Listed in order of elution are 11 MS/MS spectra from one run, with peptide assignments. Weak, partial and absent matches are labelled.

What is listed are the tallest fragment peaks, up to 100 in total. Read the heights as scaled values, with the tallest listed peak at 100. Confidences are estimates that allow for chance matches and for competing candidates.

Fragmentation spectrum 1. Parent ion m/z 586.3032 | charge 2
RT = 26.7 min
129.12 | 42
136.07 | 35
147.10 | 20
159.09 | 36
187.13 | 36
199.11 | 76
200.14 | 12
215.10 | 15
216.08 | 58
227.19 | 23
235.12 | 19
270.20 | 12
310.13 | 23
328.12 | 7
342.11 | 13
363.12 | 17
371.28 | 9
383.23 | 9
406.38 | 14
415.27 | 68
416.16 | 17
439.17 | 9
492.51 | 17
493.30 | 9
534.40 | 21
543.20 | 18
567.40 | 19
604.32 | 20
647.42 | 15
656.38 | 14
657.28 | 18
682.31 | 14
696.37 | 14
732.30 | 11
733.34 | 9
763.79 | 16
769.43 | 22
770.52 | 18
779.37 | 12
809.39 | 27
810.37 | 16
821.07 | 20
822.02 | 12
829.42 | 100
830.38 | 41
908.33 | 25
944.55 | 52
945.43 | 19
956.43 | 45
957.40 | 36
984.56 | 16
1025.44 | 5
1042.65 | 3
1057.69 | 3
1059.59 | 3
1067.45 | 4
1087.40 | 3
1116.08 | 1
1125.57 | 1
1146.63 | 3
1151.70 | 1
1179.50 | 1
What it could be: {"SQFLEKEYK": "99%"}
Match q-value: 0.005
Specificity: one end was not made by the enzyme
Ions assigned: {"y1-18": 129.12, "imm. Y": 136.07, "y1": 147.10, "b2-17": 199.11, "b2": 216.08, "y2": 310.13, "b3": 363.12, "y3": 439.17, "y4": 567.40, "y5": 696.37, "y6": 809.39, "y6 iso1": 810.37, "y7": 956.43, "b8": 1025.44, "y8-17": 1067.45}

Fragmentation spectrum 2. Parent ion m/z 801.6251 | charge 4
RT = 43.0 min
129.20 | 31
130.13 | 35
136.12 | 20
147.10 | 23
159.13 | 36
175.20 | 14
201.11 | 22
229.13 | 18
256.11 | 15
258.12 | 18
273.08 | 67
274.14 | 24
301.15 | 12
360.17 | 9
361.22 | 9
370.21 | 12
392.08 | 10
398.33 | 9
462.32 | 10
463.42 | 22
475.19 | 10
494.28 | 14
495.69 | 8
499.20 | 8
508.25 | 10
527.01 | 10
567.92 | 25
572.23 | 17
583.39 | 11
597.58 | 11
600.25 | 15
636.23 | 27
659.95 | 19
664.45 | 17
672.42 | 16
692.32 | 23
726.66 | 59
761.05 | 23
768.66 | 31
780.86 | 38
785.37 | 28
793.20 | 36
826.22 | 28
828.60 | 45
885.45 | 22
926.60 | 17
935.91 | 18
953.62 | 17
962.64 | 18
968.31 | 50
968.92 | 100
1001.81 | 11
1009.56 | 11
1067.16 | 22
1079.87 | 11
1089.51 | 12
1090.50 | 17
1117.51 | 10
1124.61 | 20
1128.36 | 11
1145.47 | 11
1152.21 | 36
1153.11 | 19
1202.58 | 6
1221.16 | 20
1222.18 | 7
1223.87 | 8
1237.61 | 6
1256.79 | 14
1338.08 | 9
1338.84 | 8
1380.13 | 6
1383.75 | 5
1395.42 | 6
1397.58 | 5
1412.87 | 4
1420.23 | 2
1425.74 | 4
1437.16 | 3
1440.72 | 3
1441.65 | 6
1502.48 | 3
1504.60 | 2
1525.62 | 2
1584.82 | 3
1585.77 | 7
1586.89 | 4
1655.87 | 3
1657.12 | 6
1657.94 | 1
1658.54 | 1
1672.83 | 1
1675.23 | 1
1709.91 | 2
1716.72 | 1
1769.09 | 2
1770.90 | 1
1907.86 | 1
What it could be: {"NWPMYAHGNPEHLAGSGFFYTGHRDNVK selected as M+1": "80%", "NWPMYAHGNPEHLAGSGFFYTGHRDN(deam)VK": "15%"}
Deamidation and a 13C precursor both add about 1 Da.
Ions assigned (first sequence): {"y1-18": 129.20, "y1-17": 130.13, "imm. Y": 136.12, "y1": 147.10, "imm. W": 159.13, "y2-17": 229.13, "a2": 273.08, "b2": 301.15, "y3": 360.17, "a3": 370.21, "b3": 398.33, "y4": 475.19, "y17^3+": 636.23, "b5": 692.32, "y6 or y21^3+": 768.66, "y14^2+": 793.20, "y15^2+": 828.60, "y8": 926.60, "y25^3+": 935.91, "y17^2+": 953.62, "y26^3+": 968.31, "y9": 1089.51, "y21^2+": 1152.21, "y24^2+": 1338.08, "y11": 1383.75, "y12": 1440.72, "y14": 1584.82, "y15": 1655.87, "y16": 1769.09}

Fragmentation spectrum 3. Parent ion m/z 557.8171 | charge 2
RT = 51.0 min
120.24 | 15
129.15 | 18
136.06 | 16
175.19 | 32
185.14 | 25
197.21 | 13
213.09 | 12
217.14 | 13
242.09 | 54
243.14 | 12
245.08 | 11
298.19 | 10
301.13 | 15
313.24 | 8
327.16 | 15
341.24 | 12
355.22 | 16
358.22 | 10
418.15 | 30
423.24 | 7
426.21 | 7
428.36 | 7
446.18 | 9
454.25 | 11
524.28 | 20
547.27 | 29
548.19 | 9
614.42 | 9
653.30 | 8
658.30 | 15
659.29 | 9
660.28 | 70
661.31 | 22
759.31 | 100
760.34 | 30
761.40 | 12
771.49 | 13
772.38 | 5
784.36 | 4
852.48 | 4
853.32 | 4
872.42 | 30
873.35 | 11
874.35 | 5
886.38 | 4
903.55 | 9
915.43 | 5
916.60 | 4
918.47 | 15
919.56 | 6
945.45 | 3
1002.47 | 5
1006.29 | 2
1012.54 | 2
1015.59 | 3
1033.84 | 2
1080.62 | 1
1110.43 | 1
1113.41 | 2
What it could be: {"GALIVLEGADR selected as M+1": "99%"}
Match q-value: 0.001
Taxon: Xenopus laevis
Ions assigned: {"b2": 129.15, "y1": 175.19, "b3": 242.09, "a4": 327.16, "b4": 355.22, "y4": 418.15, "a5": 426.21, "b5": 454.25, "y5": 547.27, "y6": 660.28, "y6 iso1": 661.31, "y7": 759.31, "y7 iso1": 760.34, "y8": 872.42, "y8 iso1": 873.35}

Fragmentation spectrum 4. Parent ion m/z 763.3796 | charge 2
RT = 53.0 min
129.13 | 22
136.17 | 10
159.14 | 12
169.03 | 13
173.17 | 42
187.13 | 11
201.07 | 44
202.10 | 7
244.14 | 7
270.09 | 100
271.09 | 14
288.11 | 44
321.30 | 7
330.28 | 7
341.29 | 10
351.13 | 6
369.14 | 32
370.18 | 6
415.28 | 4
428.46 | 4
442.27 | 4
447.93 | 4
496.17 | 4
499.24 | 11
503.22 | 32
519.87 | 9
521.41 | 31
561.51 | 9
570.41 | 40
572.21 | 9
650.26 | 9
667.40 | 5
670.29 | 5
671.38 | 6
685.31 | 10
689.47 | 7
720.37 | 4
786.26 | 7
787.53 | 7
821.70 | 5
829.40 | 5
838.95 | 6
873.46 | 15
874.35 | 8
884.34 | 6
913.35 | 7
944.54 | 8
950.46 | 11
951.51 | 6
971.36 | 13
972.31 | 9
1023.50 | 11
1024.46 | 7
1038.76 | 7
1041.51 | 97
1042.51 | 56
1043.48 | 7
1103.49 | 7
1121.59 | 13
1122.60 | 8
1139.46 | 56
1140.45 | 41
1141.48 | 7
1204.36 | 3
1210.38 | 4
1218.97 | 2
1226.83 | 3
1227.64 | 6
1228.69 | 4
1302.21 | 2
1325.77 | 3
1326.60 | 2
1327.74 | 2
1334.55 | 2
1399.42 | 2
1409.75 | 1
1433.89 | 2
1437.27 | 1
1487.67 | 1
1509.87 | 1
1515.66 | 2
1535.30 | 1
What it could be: {"SLSVPASTLS(ph)PSTAK": "98%"}
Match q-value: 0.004
Ions assigned: {"y1-18": 129.13, "a2": 173.17, "b2": 201.07, "b3-18": 270.09, "b3": 288.11, "b4-18": 369.14, "y5": 503.22, "y11-98^2+": 521.41, "y11-18^2+": 561.51, "y11^2+": 570.41, "y6-98": 572.21, "y6": 670.29, "y7-98": 685.31, "y8-98": 786.26, "y9-98": 873.46, "y9-98 iso1": 874.35, "y8": 884.34, "y10-98": 944.54, "y9": 971.36, "y9 iso1": 972.31, "b10": 1023.50, "y11-98": 1041.51, "b11-17": 1103.49, "y11": 1139.46, "y11 iso1": 1140.45, "y13-98": 1227.64, "y13-98 iso1": 1228.69}

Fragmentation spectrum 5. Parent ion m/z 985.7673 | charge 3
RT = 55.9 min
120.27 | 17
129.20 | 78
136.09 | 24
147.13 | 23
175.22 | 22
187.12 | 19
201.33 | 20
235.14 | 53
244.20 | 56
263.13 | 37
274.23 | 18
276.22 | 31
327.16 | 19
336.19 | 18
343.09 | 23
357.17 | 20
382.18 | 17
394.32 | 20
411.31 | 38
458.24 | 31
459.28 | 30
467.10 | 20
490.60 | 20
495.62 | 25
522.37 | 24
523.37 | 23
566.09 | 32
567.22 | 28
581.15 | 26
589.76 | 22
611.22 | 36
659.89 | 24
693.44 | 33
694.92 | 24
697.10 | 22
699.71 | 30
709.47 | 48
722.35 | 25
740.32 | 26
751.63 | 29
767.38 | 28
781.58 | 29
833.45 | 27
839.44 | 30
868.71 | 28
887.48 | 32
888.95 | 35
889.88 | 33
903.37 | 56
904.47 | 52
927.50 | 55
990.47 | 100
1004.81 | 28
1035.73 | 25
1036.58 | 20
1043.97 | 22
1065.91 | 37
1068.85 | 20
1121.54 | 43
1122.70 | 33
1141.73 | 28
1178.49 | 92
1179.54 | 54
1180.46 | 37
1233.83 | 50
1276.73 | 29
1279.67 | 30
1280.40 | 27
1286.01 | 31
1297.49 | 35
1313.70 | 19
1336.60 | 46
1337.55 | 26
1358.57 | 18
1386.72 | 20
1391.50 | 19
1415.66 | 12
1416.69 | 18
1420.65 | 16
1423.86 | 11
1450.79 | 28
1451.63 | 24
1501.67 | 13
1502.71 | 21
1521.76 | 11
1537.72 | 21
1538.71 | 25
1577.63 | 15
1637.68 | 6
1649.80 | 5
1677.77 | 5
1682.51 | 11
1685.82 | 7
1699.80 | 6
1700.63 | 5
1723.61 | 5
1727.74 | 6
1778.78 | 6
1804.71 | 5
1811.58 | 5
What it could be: {"FDVPHTTEPMNFSN(deam)GTGMSYEAEHVR selected as M+1": "55%", "FDVPHTTEPMNFSNGTGMSYEAEHVR selected as M+2": "35%"}
Deamidation and a 13C precursor both add about 1 Da.
Taxon: Xenopus laevis
Ions assigned (first sequence): {"imm. Y": 136.09, "y1": 175.22, "a2": 235.14, "b2": 263.13, "y2": 274.23, "y3-17": 394.32, "y3": 411.31, "y4-18": 522.37, "y10^2+": 589.76, "y5": 611.22, "y6-18": 722.35, "y6": 740.32, "b16^2+": 888.95, "y7": 903.37, "b8 or b25^3+": 927.50, "y8": 990.47, "y9": 1121.54, "y9 iso1": 1122.70, "y10": 1178.49, "y10 iso1": 1179.54, "y11": 1279.67, "y23^2+": 1297.49, "y12": 1336.60, "y12 iso1": 1337.55, "b12": 1416.69, "y14": 1538.71, "y15": 1685.82}

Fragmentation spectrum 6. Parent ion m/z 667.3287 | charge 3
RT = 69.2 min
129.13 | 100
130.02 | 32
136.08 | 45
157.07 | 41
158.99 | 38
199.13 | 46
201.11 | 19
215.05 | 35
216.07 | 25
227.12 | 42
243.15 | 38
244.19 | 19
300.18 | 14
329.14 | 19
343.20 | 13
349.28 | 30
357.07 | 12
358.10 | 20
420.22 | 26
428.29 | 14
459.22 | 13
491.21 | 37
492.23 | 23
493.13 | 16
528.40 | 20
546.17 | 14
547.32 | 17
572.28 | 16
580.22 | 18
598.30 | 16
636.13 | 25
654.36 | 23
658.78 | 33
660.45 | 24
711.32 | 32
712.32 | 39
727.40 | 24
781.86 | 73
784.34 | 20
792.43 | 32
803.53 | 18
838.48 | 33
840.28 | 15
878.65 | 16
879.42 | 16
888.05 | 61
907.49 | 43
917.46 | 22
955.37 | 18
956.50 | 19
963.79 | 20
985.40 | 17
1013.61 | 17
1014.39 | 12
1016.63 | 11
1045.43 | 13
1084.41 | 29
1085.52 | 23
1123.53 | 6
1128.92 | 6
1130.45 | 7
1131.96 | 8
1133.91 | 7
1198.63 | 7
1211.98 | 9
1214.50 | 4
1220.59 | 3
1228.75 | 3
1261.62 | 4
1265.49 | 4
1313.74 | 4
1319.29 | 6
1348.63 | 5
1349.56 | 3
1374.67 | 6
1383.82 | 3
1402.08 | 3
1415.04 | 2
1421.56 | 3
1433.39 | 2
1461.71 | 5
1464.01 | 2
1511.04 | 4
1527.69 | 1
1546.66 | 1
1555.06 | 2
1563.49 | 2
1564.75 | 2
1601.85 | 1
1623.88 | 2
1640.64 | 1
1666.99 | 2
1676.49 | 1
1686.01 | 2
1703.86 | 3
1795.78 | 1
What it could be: {"LSQVSTWLEDEGYAATTK selected as M+1": "99%"}
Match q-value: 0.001
Ions assigned: {"y1-18": 129.13, "imm. Y": 136.08, "imm. W": 158.99, "b2": 201.11, "b3": 329.14, "y3": 349.28, "y4": 420.22, "b4": 428.29, "y5": 491.21, "b10^2+": 580.22, "b6-18": 598.30, "y6": 654.36, "y7": 711.32, "b7-18": 784.34, "y8": 840.28, "y9": 955.37, "y10": 1084.41, "y10 iso1": 1085.52}

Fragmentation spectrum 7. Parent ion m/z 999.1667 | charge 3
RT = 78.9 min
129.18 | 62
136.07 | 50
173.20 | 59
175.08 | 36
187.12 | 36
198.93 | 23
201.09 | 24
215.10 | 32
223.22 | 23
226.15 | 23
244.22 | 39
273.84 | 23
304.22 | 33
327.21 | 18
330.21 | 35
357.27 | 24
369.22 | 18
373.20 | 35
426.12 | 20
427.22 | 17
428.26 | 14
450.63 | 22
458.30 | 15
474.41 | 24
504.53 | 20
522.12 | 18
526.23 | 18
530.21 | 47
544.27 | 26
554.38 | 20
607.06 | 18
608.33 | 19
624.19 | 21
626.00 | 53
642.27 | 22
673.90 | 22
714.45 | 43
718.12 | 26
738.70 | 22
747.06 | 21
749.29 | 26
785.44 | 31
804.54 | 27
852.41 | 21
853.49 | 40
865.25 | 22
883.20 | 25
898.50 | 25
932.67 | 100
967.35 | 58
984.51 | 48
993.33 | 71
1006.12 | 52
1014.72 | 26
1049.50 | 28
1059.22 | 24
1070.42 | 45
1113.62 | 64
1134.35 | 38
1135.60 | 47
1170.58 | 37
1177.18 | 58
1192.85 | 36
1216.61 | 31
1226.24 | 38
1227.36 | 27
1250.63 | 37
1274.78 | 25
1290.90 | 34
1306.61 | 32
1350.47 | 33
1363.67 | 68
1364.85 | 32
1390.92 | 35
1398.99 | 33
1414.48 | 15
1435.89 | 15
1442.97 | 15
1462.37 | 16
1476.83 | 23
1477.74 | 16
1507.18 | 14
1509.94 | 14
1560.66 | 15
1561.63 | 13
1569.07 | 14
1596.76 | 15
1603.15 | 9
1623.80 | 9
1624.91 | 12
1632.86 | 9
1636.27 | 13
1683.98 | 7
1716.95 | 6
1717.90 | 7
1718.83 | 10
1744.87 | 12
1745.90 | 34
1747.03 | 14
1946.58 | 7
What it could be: {"DVAEEIASYRPTIDALHEQAAALPEER selected as M+1": "99%"}
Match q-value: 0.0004
Taxon: Xenopus laevis
Ions assigned: {"imm. Y": 136.07, "y1": 175.08, "a2": 187.12, "b2": 215.10, "y2": 304.22, "b5-18": 526.23, "y4": 530.21, "b5": 544.27, "y11^2+": 626.00, "y6": 714.45, "y13^2+": 718.12, "y7": 785.44, "b17-18^2+": 932.67, "y9": 984.51, "b18^2+": 1006.12, "b19^2+": 1070.42, "y10": 1113.62, "y20^2+": 1134.35, "y22^2+": 1226.24, "y11": 1250.63, "y23^2+": 1290.90, "y12": 1363.67, "y12 iso1": 1364.85, "y25^2+": 1390.92, "b14": 1560.66, "b14 iso1": 1561.63, "a16": 1716.95, "b16": 1744.87}

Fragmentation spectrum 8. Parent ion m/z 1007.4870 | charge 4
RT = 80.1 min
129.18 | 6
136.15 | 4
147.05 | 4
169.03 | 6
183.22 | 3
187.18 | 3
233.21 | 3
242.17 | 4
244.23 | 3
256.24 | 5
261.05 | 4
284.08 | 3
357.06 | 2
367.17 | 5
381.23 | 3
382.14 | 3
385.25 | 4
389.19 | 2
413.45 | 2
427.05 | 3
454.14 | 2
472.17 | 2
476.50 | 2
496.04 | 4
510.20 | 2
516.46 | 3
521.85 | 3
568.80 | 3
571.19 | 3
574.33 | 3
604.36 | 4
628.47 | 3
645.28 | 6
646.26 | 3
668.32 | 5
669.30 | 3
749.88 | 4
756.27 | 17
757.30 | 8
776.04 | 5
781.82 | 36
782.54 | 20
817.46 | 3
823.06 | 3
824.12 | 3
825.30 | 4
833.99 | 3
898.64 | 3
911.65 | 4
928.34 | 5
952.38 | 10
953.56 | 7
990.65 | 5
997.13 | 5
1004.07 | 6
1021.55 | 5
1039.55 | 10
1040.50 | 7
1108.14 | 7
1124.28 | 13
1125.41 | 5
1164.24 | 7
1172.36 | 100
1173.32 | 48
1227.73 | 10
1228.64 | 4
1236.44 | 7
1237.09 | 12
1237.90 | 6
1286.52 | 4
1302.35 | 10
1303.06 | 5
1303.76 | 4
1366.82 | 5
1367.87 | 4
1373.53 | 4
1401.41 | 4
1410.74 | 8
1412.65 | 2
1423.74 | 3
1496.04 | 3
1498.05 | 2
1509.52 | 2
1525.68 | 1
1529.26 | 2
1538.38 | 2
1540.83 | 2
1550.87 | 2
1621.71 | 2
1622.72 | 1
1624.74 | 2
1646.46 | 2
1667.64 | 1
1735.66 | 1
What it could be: {"PVGQSSAEPVSPASEMEPPADDLITESMIREEEKLEK selected as M+1": "90%"}
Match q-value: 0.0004
Taxon: Xenopus laevis
Ions assigned: {"y1": 147.05, "a2": 169.03, "b4": 382.14, "y3": 389.19, "b8": 756.27, "b8 iso1": 757.30, "y20^3+": 781.82, "b10": 952.38, "b10 iso1": 953.56, "b11 or y17^2+": 1039.55, "y20^2+": 1172.36, "y21-18^2+": 1227.73, "y21^2+": 1237.09, "y10-18": 1286.52, "y22^2+": 1302.35, "y23^2+": 1366.82, "b15": 1423.74, "y13": 1621.71, "y13 iso1": 1622.72}

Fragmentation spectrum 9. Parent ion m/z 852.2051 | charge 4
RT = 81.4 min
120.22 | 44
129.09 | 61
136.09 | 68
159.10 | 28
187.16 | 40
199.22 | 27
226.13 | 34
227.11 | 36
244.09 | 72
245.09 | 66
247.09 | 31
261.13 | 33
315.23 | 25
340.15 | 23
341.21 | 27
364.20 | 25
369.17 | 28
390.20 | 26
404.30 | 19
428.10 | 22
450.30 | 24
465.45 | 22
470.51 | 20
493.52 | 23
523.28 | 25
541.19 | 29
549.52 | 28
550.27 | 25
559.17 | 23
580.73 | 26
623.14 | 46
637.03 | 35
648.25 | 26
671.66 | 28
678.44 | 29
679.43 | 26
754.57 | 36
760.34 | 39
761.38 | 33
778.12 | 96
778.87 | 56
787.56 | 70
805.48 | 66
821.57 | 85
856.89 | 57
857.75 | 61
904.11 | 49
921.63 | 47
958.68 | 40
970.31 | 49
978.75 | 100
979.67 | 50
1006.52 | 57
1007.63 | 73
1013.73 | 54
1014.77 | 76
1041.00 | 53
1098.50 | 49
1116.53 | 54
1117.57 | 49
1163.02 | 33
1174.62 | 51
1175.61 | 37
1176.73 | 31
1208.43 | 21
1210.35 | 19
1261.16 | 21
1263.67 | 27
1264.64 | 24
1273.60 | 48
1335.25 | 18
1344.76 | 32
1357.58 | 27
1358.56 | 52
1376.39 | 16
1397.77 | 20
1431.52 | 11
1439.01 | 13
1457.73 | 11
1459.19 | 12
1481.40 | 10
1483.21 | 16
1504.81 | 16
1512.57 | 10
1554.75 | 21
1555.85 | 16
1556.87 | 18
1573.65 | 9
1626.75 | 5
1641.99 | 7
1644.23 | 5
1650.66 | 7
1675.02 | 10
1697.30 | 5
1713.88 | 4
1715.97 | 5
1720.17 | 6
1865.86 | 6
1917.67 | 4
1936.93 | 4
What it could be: {"LHLQSTDYGTFLANEASPLAVSVIDDKLKEK selected as M+3": "95%"}
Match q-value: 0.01
Ions assigned: {"imm. F": 120.22, "y1-18": 129.09, "imm. Y": 136.09, "b3": 364.20, "y3": 404.30, "b10^2+": 559.17, "y6": 760.34, "y14^2+": 778.12, "y15^2+": 821.57, "y16^2+": 856.89, "y17^2+": 921.63, "b8": 958.68, "y18^2+": 978.75, "b10-18": 1098.50, "b10": 1116.53, "y10": 1174.62, "y10 iso1": 1175.61, "b23^2+": 1208.43, "b11": 1263.67, "y11": 1273.60, "y12": 1344.76, "y13": 1457.73, "y14": 1554.75, "y14 iso1": 1555.85, "y15": 1641.99}

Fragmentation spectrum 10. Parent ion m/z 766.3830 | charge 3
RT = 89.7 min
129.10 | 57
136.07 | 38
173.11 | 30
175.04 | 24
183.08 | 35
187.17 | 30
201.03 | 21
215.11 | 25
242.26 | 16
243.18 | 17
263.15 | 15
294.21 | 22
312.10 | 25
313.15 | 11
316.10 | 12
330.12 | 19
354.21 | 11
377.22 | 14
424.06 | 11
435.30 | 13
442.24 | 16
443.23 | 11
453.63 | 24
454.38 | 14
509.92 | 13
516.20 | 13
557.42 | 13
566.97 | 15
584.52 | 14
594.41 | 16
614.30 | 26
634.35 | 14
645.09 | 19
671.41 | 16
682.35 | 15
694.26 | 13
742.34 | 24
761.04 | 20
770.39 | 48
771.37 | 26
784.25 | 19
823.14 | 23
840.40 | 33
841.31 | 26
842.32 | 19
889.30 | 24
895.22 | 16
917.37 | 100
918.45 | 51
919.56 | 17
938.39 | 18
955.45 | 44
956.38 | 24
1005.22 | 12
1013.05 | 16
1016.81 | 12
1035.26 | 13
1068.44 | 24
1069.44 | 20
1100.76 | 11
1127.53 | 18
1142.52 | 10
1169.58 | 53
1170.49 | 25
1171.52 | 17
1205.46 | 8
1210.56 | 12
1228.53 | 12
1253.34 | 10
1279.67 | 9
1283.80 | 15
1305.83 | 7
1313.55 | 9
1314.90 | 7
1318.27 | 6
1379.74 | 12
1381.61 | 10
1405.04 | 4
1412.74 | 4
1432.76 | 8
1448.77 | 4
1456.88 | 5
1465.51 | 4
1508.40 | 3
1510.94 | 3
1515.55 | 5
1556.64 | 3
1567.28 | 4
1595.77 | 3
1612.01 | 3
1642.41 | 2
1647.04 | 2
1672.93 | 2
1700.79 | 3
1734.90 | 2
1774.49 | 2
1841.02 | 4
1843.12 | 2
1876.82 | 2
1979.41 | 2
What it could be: {"NVREDGVFPITIDNTCSLFR selected as M+1": "98%"}
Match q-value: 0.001
Ions assigned: {"y1": 175.04, "y3": 435.30, "b5": 614.30, "b6 or b12^2+": 671.41, "a7": 742.34, "b7": 770.39, "b7 iso1": 771.37, "y7": 840.40, "b8": 917.37, "b8 iso1": 918.45, "y8-17": 938.39, "y8": 955.45, "y8 iso1": 956.38, "y9": 1068.44, "y9 iso1": 1069.44, "b10": 1127.53, "y10": 1169.58, "y10 iso1": 1170.49, "b11": 1228.53, "y12": 1379.74, "b13": 1456.88}

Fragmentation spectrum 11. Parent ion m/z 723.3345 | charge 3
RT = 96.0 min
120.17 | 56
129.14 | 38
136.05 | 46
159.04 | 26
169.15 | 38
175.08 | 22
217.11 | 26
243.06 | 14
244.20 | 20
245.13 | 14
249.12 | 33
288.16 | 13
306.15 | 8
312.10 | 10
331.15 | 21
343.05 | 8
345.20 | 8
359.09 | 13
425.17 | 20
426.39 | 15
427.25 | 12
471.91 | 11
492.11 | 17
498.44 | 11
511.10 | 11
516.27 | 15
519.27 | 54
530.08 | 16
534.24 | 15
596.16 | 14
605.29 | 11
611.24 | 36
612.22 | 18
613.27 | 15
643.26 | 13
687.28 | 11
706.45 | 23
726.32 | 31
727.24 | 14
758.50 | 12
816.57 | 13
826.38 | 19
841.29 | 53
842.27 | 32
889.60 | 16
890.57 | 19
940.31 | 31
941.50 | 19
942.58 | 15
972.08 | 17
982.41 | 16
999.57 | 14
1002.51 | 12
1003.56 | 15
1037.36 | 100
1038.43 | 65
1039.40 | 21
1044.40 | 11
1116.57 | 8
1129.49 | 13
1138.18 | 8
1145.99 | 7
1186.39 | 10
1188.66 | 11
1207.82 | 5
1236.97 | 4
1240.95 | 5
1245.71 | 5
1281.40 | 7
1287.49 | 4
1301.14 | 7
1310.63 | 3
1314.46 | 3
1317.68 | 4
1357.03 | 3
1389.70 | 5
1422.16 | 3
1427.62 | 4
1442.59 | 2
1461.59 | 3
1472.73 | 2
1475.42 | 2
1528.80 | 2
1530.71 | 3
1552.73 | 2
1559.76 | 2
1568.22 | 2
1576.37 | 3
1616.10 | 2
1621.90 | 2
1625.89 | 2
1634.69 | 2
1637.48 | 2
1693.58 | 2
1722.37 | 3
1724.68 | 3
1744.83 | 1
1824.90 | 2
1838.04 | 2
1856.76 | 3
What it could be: {"LYKEPFTCFPVDDWFCR selected as M+2": "99%"}
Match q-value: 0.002
Ions assigned: {"imm. F": 120.17, "imm. Y": 136.05, "imm. W": 159.04, "y1": 175.08, "a2": 249.12, "y4^2+": 306.15, "y3": 425.17, "b8^2+": 492.11, "b4-18": 516.27, "y8^2+": 519.27, "b4": 534.24, "b10-17^2+ or b10-18^2+": 605.29, "y4": 611.24, "y4 iso1": 612.22, "y5": 726.32, "y5 iso1": 727.24, "y6": 841.29, "y6 iso1": 842.27, "y7": 940.31, "y7 iso1": 941.50, "b8": 982.41, "y8": 1037.36, "y8 iso1": 1038.43, "b9": 1129.49, "y10": 1287.49, "b14-17": 1724.68}

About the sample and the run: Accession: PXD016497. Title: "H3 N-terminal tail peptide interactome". The sample was obtained from Xenopus laevis. Sample conditions: material: egg extract; extract: biotinylated H3.3 N-terminal tail peptide pull-down, streptavidin beads. The proteins were cleaved with trypsin. Precursors were fragmented using HCD; instrument: Orbitrap Fusion. Fragments were measured at unit resolution, so match them within 0.5 m/z.